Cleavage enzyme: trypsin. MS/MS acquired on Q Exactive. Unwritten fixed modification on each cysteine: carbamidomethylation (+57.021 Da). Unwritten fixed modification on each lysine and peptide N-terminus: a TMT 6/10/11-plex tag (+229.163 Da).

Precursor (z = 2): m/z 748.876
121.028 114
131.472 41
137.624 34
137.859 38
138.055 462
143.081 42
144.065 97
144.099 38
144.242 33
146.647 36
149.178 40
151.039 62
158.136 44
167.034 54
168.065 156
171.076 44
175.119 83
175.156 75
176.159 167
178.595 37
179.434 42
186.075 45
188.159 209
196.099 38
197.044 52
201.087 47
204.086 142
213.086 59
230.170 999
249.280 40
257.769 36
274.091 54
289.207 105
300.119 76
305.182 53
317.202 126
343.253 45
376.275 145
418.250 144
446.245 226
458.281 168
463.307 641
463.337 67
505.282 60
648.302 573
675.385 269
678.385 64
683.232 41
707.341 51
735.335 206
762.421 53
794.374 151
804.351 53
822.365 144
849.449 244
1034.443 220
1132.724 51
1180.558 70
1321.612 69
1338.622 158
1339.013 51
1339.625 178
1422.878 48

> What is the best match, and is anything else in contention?
SESDSSPDSK (confident, 99%)

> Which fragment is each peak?
213.09 -> internal PD; 230.17 -> cleaved tag; 289.21 -> a1; 300.12 -> internal SPD; 317.20 -> b1; 376.28 -> y1; 418.25 -> a2; 446.25 -> b2; 463.31 -> y2; 505.28 -> a3; 648.30 -> b4; 675.39 -> y4; 707.34 -> a5; 735.34 -> b5; 762.42 -> y5; 794.37 -> a6; 804.35 -> b6-H2O; 822.37 -> b6; 849.45 -> y6; 1034.44 -> b8; 1180.56 -> y9

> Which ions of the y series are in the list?
y1, y2, y4, y5, y6 and y9.

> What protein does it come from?
Serine/arginine repetitive matrix protein 2 (SRRM2, Q9UQ35), residues 1557 to 1566.

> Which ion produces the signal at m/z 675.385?
The peak at m/z 675.385 is the ion y4, which here means the last 4 residues (PDSK), charge 1+.

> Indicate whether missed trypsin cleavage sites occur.
None present.